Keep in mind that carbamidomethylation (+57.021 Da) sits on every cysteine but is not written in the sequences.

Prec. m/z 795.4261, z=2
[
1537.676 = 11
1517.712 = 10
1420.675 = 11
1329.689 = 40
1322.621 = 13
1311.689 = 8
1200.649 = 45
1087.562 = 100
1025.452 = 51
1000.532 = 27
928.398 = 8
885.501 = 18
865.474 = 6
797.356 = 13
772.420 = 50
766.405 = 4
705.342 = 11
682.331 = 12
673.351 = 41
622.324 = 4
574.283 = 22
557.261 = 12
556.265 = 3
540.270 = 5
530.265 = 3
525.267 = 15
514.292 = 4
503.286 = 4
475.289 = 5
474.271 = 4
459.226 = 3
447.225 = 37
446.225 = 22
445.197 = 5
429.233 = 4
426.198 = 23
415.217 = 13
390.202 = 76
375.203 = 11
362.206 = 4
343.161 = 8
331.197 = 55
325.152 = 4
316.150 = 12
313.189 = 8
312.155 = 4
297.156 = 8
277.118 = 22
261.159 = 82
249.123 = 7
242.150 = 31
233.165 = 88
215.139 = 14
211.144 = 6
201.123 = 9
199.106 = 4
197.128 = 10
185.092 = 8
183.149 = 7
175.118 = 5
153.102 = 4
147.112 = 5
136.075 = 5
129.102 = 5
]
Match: LFEISDIVVQDPSK
Estimated confidence: near certain
Modifications: none | Explained intensity: 70% | Bond coverage: 11 of 13 | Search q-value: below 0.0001 | Measured neutral mass: 1588.838 Da | Residues the ladder does not order: L1-F2, P12-S13
Fragment annotation:
y1+ 147.112
y3+ 331.197
y4+ 446.225
y5+ 574.283
y6+ 673.351
y7+ 772.420
y8+ 885.501
y9+ 1000.532
y10+ 1087.562
y11+ 1200.649
y12+ 1329.689
b2+ 261.159
b3+ 390.202
b4+ 503.286
b6+ 705.342
y1-H2O+ 129.102
y3-H2O+ 313.189
y5-NH3+ 557.261
y12-H2O+ 1311.689
a2+ 233.165
a3+ 362.206
a4+ 475.289
internal-PS 185.092
internal-IS 201.123
internal-FE-CO 249.123
internal-FE 277.118
internal-ISD 316.150
internal-VQD 343.161
internal-SDIV 415.217
internal-ISDI 429.233
Another precursor seems to contribute: GAIVPAQEVPPPTVPMDYSWAR/3 at m/z 794.40, with y1+ 175.118, b3+ 242.150, y5+ 682.331, b8+ 766.405, y6+ 797.356, b9+ 865.474, y7+ 928.398, y8+ 1025.452, y11+ 1322.621

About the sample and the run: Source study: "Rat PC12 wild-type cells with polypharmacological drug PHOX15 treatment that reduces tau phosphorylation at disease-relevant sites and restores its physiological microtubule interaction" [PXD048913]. This one is from Rattus norvegicus. Digestion enzyme: trypsin. These spectra were measured on Q Exactive.